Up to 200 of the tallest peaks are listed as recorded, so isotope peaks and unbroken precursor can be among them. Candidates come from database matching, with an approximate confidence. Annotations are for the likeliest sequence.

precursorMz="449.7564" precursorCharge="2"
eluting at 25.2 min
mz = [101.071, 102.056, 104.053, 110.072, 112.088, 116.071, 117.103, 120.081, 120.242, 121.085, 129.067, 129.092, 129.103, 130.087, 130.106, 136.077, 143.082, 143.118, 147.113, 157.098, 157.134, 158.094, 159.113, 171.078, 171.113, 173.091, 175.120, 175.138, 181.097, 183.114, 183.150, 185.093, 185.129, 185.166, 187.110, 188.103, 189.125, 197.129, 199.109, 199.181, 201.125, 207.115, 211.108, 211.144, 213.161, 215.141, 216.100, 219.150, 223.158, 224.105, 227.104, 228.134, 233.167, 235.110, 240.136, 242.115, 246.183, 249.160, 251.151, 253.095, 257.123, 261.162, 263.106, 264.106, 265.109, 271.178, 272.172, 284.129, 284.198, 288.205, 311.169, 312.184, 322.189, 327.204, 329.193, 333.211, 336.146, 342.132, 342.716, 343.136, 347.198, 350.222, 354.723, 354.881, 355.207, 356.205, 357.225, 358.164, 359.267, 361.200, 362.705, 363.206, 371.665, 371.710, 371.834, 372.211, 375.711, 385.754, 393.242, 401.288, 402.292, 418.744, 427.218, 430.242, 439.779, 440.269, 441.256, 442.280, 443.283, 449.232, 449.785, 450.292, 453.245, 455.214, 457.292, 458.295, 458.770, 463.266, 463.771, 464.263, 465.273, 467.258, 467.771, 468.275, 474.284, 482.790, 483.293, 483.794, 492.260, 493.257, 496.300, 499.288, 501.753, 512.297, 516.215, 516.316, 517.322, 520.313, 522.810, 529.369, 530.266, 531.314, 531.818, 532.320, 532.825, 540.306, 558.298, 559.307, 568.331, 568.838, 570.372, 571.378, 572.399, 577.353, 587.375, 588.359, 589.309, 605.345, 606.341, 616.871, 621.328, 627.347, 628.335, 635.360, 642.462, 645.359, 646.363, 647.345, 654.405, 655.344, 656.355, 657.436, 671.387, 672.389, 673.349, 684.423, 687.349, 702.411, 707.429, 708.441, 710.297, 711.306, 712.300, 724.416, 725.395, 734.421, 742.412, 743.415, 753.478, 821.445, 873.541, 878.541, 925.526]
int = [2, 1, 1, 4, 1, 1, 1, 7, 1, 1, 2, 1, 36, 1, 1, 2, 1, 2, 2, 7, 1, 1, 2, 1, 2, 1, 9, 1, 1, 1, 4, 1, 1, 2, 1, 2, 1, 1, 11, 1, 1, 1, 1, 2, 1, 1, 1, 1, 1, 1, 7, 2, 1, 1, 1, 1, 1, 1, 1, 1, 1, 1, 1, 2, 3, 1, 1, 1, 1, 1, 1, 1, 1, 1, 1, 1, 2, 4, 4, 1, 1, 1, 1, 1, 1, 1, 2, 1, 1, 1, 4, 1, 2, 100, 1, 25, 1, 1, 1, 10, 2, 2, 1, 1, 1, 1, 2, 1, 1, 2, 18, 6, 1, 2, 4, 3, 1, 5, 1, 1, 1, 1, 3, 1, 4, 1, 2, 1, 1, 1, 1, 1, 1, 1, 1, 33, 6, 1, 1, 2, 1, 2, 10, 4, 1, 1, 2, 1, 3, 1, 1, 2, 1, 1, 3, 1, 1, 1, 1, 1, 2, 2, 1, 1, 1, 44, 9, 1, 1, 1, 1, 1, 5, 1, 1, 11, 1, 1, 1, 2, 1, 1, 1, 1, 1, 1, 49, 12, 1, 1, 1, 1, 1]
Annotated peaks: 175.120 y1 +R, 288.205 y2 +L, 401.288 y3 +L, 516.316 y4 +D, 645.359 y5 +E, 742.412 y6 +P, 371.710 y6++, 157.098 b2 +GV, 158.094 y1-NH3, 271.178 y2-NH3, 499.288 y4-NH3, 627.347 y5-H2O, 628.335 y5-NH3, 362.705 y6-H2O++, 129.103 a2, 197.129 int VP, 199.109 int PE-CO, 227.104 int PE, 342.132 int PED, 358.164 int EDL, 455.214 int PEDL, 102.056 E immonium, 112.088 R-NH3 immonium, 130.106 a2 iso1, 343.136 int PED iso1, 363.206 y6-H2O++ iso1, 372.211 y6++ iso1, 402.292 y3 iso1, 517.322 y4 iso1, 646.363 y5 iso1, 743.415 y6 iso1
Proposed peptide: GVPEDLLR
Probability correct: 99%
Modifications: none; Chemical formula: C39H67N11O13; Theoretical neutral mass: 897.4920 Da; Mass error: +7.0 ppm; Cleavages seen: 6 of 7; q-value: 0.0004; Protein's organism: Nitratidesulfovibrio vulgaris; Measured neutral mass: 897.498 Da; Residues the ladder does not order: G1-V2

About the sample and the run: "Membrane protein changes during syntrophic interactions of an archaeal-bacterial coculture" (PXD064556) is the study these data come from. Organisms in this study: Nitratidesulfovibrio vulgaris str. Hildenborough and Methanococcus maripaludis S2. Sample conditions: material: whole cells; medium: CCMA medium, anaerobic, 37 °C; time: stationary phase. The protease here was trypsin. Spectra were recorded on Orbitrap Exploris 480 using HCD fragmentation.